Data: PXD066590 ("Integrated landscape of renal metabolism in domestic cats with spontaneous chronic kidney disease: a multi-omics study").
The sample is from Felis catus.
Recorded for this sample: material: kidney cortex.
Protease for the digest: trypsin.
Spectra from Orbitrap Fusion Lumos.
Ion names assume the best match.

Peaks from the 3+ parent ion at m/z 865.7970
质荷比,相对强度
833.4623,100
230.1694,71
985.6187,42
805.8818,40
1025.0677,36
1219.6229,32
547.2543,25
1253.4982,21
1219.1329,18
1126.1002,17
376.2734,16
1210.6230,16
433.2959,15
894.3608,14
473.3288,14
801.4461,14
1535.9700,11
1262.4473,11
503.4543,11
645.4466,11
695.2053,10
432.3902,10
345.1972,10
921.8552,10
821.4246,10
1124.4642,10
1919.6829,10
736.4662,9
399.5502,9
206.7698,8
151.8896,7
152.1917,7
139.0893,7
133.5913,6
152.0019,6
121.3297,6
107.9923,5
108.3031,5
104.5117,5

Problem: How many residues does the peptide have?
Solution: Number of residues: 18.

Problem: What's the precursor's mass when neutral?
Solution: It is 2594.369 Da, since (m/z − 1.00728) × 3 gives that value.

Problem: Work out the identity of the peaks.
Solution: y1 +K(+229.16) at 376.27; y2 +G at 433.30; y4 +LV at 645.45; y8 at 985.62; y10++ +EK(+229.16) at 736.47; y15++ at 1025.07; y17++ +SD at 1126.10; b1 +(+229.16)-D at 345.20; b3 +SD at 547.25; b6 +SME at 894.36; b8 +TE at 1124.46; b9 +E at 1253.50; b10++ +K(+229.16) at 805.88; tag ion at 230.17

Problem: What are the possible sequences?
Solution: (+229.16)-DSDSMETEEK(+229.16)PGSVLVGK(+229.16) [near certain, 99%]

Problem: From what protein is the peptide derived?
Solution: 26S proteasome non-ATPase regulatory subunit 1 (PSMD1, A0ABI7YI52), residues 293 to 310.

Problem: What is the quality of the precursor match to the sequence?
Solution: From the calculated m/z, 865.7979, an error of -1.0 ppm follows.